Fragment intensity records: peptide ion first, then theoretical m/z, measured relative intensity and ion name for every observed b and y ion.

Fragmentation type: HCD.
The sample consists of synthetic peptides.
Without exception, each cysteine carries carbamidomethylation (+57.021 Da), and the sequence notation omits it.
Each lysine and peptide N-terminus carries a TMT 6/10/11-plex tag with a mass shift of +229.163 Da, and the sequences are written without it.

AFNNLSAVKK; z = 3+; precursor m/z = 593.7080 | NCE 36
301.207; 84 = b1
367.270; 24 = y2++
376.276; 96 = y1
416.805; 24 = y3++
448.276; 40 = b2
452.323; 32 = y4++
495.839; 60 = y5++
552.381; 32 = y6++
562.319; 52 = b3
609.403; 28 = y7++
666.424; 52 = y8++
676.362; 88 = b4
702.424; 44 = b9++
733.534; 44 = y2
739.958; 100 = y9++
789.446; 36 = b5
832.602; 32 = y3
876.478; 36 = b6
903.639; 32 = y4
947.515; 32 = b7
990.671; 72 = y5
1046.583; 28 = b8
1103.755; 12 = y6
1217.798; 8 = y7

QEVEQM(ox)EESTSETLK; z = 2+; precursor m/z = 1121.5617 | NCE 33
358.229; 52 = b1
376.276; 100 = y1
487.271; 89 = b2
489.360; 36 = y2
586.340; 67 = b3
590.407; 51 = y3
715.382; 72 = b4
719.450; 17 = y4
806.482; 30 = y5
843.441; 47 = b5
907.530; 23 = y6
990.476; 11 = b6
994.562; 35 = y7
1119.519; 9 = b7
1123.604; 23 = y8
1248.562; 9 = b8
1252.647; 15 = y9
1399.682; 3 = y10
1436.641; 3 = b10
1527.741; 3 = y11
1656.784; 4 = y12
1884.895; 3 = y14

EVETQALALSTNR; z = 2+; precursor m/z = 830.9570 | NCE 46
175.119; 44 = y1
289.162; 9 = y2
359.213; 100 = b1
390.210; 6 = y3
458.281; 37 = b2
477.242; 9 = y4
587.324; 60 = b3
590.326; 5 = y5
661.363; 9 = y6
688.371; 27 = b4
774.447; 4 = y7
816.430; 42 = b5
845.484; 5 = y8
887.467; 39 = b6
973.543; 3 = y9
1000.551; 7 = b7
1071.588; 3 = b8
1074.590; 5 = y10
1203.633; 2 = y11
1302.701; 3 = y12

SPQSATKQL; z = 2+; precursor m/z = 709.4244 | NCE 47
132.102; 2 = y1
260.160; 2 = y2
317.202; 100 = b1
414.255; 2 = b2
542.314; 24 = b3
579.848; 4 = b7++
617.418; 26 = y3
629.346; 26 = b4
700.383; 17 = b5
718.466; 21 = y4
789.503; 13 = y5
801.430; 10 = b6
876.535; 20 = y6
1004.594; 8 = y7
1101.646; 15 = y8

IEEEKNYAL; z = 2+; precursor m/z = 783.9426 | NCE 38
203.139; 2 = y2
343.254; 44 = b1
472.297; 40 = b2
544.324; 21 = b5++
601.339; 100 = b3
682.877; 72 = b7++
718.395; 52 = b8++
730.382; 33 = b4
837.503; 20 = y5
966.546; 12 = y6
1087.640; 1 = b5
1095.588; 11 = y7
1201.683; 2 = b6
1224.631; 25 = y8
1364.746; 1 = b7

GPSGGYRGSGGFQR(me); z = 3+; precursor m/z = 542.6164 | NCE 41
189.135; 100 = y1
232.634; 1 = y3++
287.192; 33 = b1
317.193; 10 = y2
384.244; 2 = b2
439.733; 5 = y8++
452.746; 13 = b7++
464.262; 5 = y3
471.276; 13 = b3
481.256; 2 = b8++
521.283; 12 = y4
524.772; 1 = b9++
528.298; 22 = b4
549.776; 3 = y10++
553.283; 7 = b10++
578.305; 30 = y5
581.794; 44 = b11++
585.319; 70 = b5
621.802; 6 = y12++
655.328; 16 = b12++
665.337; 17 = y6
670.329; 10 = y13++
719.357; 13 = b13++
722.358; 58 = y7
748.383; 13 = b6
1162.580; 2 = b11

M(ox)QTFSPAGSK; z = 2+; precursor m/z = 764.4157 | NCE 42
344.713; 3 = y5++
376.276; 35 = y1
377.206; 13 = b1
463.308; 19 = y2
505.264; 5 = b2
520.329; 42 = y3
591.366; 12 = y4
606.312; 5 = b3
688.419; 100 = y5
753.380; 3 = b4
775.451; 36 = y6
840.412; 2 = b5
922.520; 20 = y7
1023.567; 8 = y8
1151.626; 5 = y9

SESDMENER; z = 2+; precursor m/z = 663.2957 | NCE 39
175.119; 58 = y1
304.162; 8 = y2
317.202; 13 = b1
418.204; 23 = y3
446.245; 17 = b2
533.277; 7 = b3
547.247; 4 = y4
648.304; 100 = b4
678.288; 69 = y5
779.344; 25 = b5
793.315; 4 = y6
880.346; 19 = y7
908.387; 28 = b6
1009.389; 7 = y8
1022.430; 12 = b7
1151.472; 16 = b8

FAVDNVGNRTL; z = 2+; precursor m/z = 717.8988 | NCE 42
132.102; 5 = y1
233.150; 12 = y2
377.239; 77 = b1
389.251; 9 = y3
448.276; 81 = b2
503.294; 4 = y4
547.344; 37 = b3
560.315; 14 = y5
601.828; 11 = b9++
652.351; 4 = b10++
659.383; 11 = y6
662.371; 96 = b4
773.426; 100 = y7
776.414; 72 = b5
875.482; 12 = b6
888.453; 11 = y8
932.504; 11 = b7
987.522; 10 = y9
1046.547; 7 = b8
1058.559; 20 = y10

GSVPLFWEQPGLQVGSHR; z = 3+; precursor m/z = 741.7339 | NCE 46
175.119; 21 = y1
287.192; 6 = b1
312.178; 5 = y2
374.224; 44 = b2
399.210; 3 = y3
456.231; 12 = y4
473.292; 100 = b3
555.300; 10 = y5
570.345; 14 = b4
683.429; 55 = b5
796.442; 3 = y7
830.497; 23 = b6
853.464; 9 = y8
950.517; 27 = y9
1016.577; 2 = b7
1078.575; 3 = y10
1207.618; 2 = y11